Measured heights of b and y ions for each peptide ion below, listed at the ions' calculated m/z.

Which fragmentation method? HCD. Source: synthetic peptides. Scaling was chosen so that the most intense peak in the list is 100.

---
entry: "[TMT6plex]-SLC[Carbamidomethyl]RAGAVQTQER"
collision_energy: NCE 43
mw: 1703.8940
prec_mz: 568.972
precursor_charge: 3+
x: [175.1190, 304.1616, 317.2022, 331.1668, 373.7127, 409.2312, 430.2863, 432.2201, 437.7419, 473.2605, 522.7947, 533.2678, 558.2994, 586.8240, 590.3170, 637.3478, 638.3148, 661.3264, 694.8568, 701.3771, 760.3948, 765.8984, 831.4319, 888.4534, 945.5137, 959.4905, 1044.5822, 1172.6407]
intensity: [100, 10, 26, 1, 20, 3, 41, 9, 5, 34, 39, 26, 5, 42, 16, 15, 5, 33, 5, 14, 21, 11, 10, 24, 3, 22, 2, 1]
assignment: ["y1", "y2", "b1", "y5++", "b4++", "b5++", "b2", "y3", "b6++", "b7++", "b8++", "y4", "y10++", "b9++", "b3", "b10++", "y11++", "y5", "y12++", "b11++", "y6", "b12++", "y7", "y8", "b7", "y9", "b8", "b9"]

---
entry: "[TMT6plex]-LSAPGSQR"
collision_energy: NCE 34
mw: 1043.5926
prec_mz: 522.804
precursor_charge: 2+
x: [175.1190, 303.1775, 343.2543, 390.2096, 430.2863, 447.2310, 501.3234, 544.2838, 598.3762, 615.3209, 655.3976, 702.3529, 742.4297, 870.4882]
intensity: [73, 5, 60, 2, 31, 2, 100, 46, 2, 20, 34, 78, 34, 28]
assignment: ["y1", "y2", "b1", "y3", "b2", "y4", "b3", "y5", "b4", "y6", "b5", "y7", "b6", "b7"]

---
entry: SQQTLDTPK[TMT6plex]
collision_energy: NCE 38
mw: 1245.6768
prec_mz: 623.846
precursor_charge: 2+
x: [216.0979, 344.1565, 376.2757, 445.2041, 473.3285, 574.3762, 689.4031, 802.4872, 903.5349, 1031.5934]
intensity: [33, 9, 32, 6, 100, 42, 34, 15, 13, 3]
assignment: ["b2", "b3", "y1", "b4", "y2", "y3", "y4", "y5", "y6", "y7"]

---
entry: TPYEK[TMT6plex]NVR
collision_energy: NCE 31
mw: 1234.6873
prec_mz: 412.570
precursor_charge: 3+
x: [175.1190, 199.1077, 274.1874, 373.2477, 388.2303, 437.7690, 519.3007, 567.8271]
intensity: [8, 3, 1, 13, 3, 39, 100, 34]
assignment: ["y1", "b2", "y2", "y4++", "y3", "y5++", "y6++", "y7++"]

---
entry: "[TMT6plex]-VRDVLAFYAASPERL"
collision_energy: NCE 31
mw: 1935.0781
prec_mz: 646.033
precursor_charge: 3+
x: [300.6870, 442.2818, 514.2984, 515.8160, 597.3477, 601.3304, 632.8662, 668.3848, 672.3675, 711.9008, 743.4046, 906.4680]
intensity: [25, 25, 25, 75, 75, 50, 100, 50, 75, 25, 75, 25]
assignment: ["b3++", "b6++", "y4", "b7++", "b8++", "y5", "b9++", "b10++", "y6", "b11++", "y7", "y8"]

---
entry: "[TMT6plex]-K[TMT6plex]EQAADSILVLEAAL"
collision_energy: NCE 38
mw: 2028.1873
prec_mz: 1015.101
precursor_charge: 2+
x: [132.1019, 203.1390, 587.4281, 594.8349, 651.3769, 707.9189, 716.4707, 757.4531, 813.9952, 844.5293, 878.5165, 915.5664, 986.6035, 1101.6305, 1188.6625, 1301.7466, 1414.8306, 1513.8990]
intensity: [1, 2, 4, 74, 83, 100, 2, 36, 5, 2, 4, 2, 2, 5, 5, 5, 4, 2]
assignment: ["y1", "y2", "b1", "b7++", "b8++", "b9++", "b2", "b10++", "b11++", "b3", "b12++", "b4", "b5", "b6", "b7", "b8", "b9", "b10"]

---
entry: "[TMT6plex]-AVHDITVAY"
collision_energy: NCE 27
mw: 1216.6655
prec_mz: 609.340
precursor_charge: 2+
x: [182.0812, 253.1183, 326.6844, 383.2265, 400.2757, 433.7503, 483.2845, 518.8030, 537.3347, 652.3616, 765.4457, 866.4933, 965.5618]
intensity: [5, 9, 45, 41, 2, 100, 32, 39, 7, 20, 16, 11, 5]
assignment: ["y1", "y2", "b4++", "b5++", "b2", "b6++", "b7++", "b8++", "b3", "b4", "b5", "b6", "b7"]

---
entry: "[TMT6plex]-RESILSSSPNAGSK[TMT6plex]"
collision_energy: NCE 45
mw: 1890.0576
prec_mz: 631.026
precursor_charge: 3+
x: [258.1606, 301.6766, 358.2186, 376.2757, 386.2713, 414.7607, 458.2767, 463.3078, 501.7927, 515.3139, 520.3292, 545.3087, 591.3663, 602.3459, 650.8566, 705.4092, 715.4300, 802.4620, 828.5141, 915.5461, 1002.5781]
intensity: [10, 35, 17, 60, 18, 18, 20, 47, 13, 6, 100, 7, 59, 16, 7, 37, 21, 23, 13, 10, 10]
assignment: ["b2++", "b3++", "b4++", "y1", "b1", "b5++", "b6++", "y2", "b7++", "b2", "y3", "b8++", "y4", "b3", "b10++", "y5", "b4", "y6", "b5", "b6", "b7"]

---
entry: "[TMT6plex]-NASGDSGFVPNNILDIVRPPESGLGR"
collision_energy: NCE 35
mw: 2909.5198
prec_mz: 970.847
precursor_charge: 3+
x: [175.1190, 232.1404, 344.2131, 345.2245, 358.1903, 402.2459, 406.7167, 415.2502, 484.7672, 489.2780, 502.2823, 534.3015, 559.3038, 590.8435, 618.3206, 648.3569, 674.3307, 704.8990, 715.3734, 761.3627, 812.4261, 818.3842, 875.4839, 924.0103, 965.4526, 968.5272, 973.5446, 1047.0787, 1050.0577, 1064.5210, 1067.5956, 1075.5895, 1098.5841, 1119.1055, 1176.6189, 1180.6797, 1205.1296, 1211.6318, 1248.6458, 1284.1643, 1295.7067, 1368.7113, 1389.6597, 1408.7906, 1502.7437, 1730.8547, 1847.0134]
intensity: [21, 4, 37, 6, 1, 5, 6, 25, 3, 36, 15, 4, 6, 79, 2, 6, 60, 2, 6, 8, 85, 42, 1, 39, 100, 2, 8, 3, 12, 86, 4, 7, 1, 49, 2, 16, 8, 6, 12, 11, 2, 12, 3, 2, 3, 7, 3]
assignment: ["y1", "y2", "b1", "y3", "y7++", "y4", "y8++", "b2", "y9++", "y5", "b3", "y10++", "b4", "y11++", "y6", "y12++", "b5", "y13++", "y7", "b6", "y8", "b7", "y16++", "y17++", "b8", "y9", "y18++", "y19++", "b18++", "b9", "y10", "y20++", "b19++", "y21++", "y22++", "y11", "y23++", "b21++", "y24++", "y25++", "y12", "b25++", "b12", "y13", "b13", "b15", "y17"]

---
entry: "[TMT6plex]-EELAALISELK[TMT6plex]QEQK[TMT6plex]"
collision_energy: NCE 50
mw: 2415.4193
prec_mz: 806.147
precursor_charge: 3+
x: [359.2128, 376.2757, 488.2554, 504.3343, 601.3395, 633.3769, 672.3766, 743.4137, 761.4355, 828.5028, 856.4977, 969.5818, 1056.6139, 1185.6565]
intensity: [55, 33, 100, 12, 69, 10, 91, 83, 7, 5, 32, 8, 5, 2]
assignment: ["b1", "y1", "b2", "y2", "b3", "y3", "b4", "b5", "y4", "b11++", "b6", "b7", "b8", "b9"]

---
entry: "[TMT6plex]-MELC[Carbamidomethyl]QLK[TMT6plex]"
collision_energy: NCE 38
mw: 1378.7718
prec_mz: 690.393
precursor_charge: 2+
x: [361.2107, 376.2757, 489.3598, 490.2533, 603.3373, 617.4184, 763.3680, 777.4490, 890.5331, 891.4266, 1004.5106, 1019.5757]
intensity: [52, 78, 34, 100, 35, 23, 31, 32, 17, 34, 15, 14]
assignment: ["b1", "y1", "y2", "b2", "b3", "y3", "b4", "y4", "y5", "b5", "b6", "y6"]

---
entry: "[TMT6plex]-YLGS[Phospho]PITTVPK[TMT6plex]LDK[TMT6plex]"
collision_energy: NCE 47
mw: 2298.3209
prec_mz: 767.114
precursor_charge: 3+
x: [376.2757, 393.2336, 491.3027, 506.3176, 529.8524, 563.3391, 579.3865, 604.3867, 680.4342, 785.5026, 1058.6974, 1157.7659]
intensity: [94, 100, 17, 53, 39, 32, 6, 21, 4, 3, 30, 4]
assignment: ["y1", "b1", "y2", "b2", "y5++", "b3", "y6++", "y3", "y8++", "y10++", "y5", "y6"]

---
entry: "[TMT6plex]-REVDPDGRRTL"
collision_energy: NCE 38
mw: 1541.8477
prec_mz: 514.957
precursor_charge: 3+
x: [258.1606, 301.6903, 359.2037, 365.2083, 386.2713, 389.2507, 407.7301, 471.2481, 602.3733, 614.3823, 729.4092, 941.4890]
intensity: [2, 70, 2, 37, 3, 1, 100, 5, 1, 2, 55, 7]
assignment: ["b2++", "y5++", "y6++", "b4++", "b1", "y3", "y7++", "b6++", "y5", "b3", "b4", "b6"]